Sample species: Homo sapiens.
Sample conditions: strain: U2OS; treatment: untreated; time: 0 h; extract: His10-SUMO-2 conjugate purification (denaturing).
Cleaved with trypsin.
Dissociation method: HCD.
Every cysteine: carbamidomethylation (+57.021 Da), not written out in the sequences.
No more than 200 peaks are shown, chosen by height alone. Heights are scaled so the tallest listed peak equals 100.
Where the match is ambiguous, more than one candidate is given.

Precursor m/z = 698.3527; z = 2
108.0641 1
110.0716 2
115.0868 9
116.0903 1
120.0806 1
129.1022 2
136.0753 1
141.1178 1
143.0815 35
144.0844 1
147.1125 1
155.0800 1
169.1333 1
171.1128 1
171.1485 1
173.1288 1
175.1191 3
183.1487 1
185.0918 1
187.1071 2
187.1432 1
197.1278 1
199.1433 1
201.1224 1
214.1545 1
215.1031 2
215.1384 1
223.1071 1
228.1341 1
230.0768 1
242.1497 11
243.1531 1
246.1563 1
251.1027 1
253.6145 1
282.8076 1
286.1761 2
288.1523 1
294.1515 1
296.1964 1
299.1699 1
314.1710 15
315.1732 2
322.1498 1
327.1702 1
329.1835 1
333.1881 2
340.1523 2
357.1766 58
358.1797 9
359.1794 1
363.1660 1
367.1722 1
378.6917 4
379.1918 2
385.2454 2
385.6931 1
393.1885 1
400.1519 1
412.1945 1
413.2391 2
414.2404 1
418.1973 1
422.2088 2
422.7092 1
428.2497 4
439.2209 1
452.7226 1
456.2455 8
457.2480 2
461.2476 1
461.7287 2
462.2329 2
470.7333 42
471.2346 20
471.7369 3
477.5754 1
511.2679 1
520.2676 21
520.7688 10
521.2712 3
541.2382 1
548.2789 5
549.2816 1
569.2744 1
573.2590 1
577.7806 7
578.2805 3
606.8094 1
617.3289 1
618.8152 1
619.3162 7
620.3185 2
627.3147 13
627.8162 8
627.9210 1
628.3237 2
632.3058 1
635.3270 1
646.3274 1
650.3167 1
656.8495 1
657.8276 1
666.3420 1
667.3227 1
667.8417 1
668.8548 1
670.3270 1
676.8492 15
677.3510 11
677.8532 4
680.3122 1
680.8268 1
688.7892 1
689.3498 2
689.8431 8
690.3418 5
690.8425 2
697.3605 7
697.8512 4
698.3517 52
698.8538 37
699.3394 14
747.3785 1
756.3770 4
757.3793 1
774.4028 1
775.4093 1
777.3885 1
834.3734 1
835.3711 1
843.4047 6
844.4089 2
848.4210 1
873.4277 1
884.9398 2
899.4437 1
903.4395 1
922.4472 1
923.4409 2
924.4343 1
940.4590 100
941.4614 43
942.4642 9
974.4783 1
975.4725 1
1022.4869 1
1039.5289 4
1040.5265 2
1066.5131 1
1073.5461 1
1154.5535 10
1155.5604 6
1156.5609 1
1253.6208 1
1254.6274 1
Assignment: [Carbamyl]-VVDVPSHASQSAR
Match probability: 99%
Mods: carbamylation on the N-terminus; Formula: C57H94N20O21; Monoisotopic mass: 1394.6902 Da; Precursor error: +0.4 ppm; Share of listed intensity explained: 86%; Bond coverage: 12 of 12; Protein: Atrophin-1 (ATN1, P54259); Position in protein: 753-765; Organism: Homo sapiens; Precursor neutral mass: 1394.691 Da; Order not fixed by the main ion series: none
Fragment assignments: 175.1191 y1; 246.1563 y2; 333.1881 y3; 461.2476 y4; 548.2789 y5; 619.3162 y6; 756.3770 y7; 378.6917 y7++; 843.4047 y8; 422.2088 y8++; 940.4590 y9; 470.7333 y9++; 1039.5289 y10; 520.2676 y10++; 1154.5535 y11; 577.7806 y11++; 1253.6208 y12; 627.3147 y12++; 143.0815 b1; 242.1497 b2; 357.1766 b3; 456.2455 b4; 777.3885 b7; 848.4210 b8; 922.4472 y9-H2O; 923.4409 y9-NH3; 461.7287 y9-H2O++; 511.2679 y10-H2O++; 115.0868 a1; 214.1545 a2; 329.1835 a3; 428.2497 a4; 689.3498 precursor-H2O++; 689.8431 precursor-NH3++; 698.3517 precursor++; 169.1333 int(VP-CO); 185.0918 int(PS); 187.1071 int(VD-CO); 197.1278 int(VP); 215.1031 int(VD); 314.1710 int(VDV); 322.1498 int(PSH); 393.1885 int(PSHA); 110.0716 imm H; 116.0903 a1 isotope; 144.0844 b1 isotope; 243.1531 b2 isotope; 315.1732 int(VDV) isotope; 358.1797 b3 isotope; 359.1794 b3 2nd isotope; 379.1918 y7++ isotope; 422.7092 y8++ isotope; 457.2480 b4 isotope; 462.2329 y9-H2O++ isotope; 471.2346 y9++ isotope; 471.7369 y9++ 2nd isotope; 520.7688 y10++ isotope; 521.2712 y10++ 2nd isotope; 549.2816 y5 isotope; 578.2805 y11++ isotope; 620.3185 y6 isotope; 627.8162 y12++ isotope; 628.3237 y12++ 2nd isotope; 690.3418 precursor-NH3++ isotope; 690.8425 precursor-NH3++ 2nd isotope; 698.8538 precursor++ isotope; 757.3793 y7 isotope; 844.4089 y8 isotope; 941.4614 y9 isotope; 942.4642 y9 2nd isotope; 1040.5265 y10 isotope; 1155.5604 y11 isotope; 1156.5609 y11 2nd isotope; 1254.6274 y12 isotope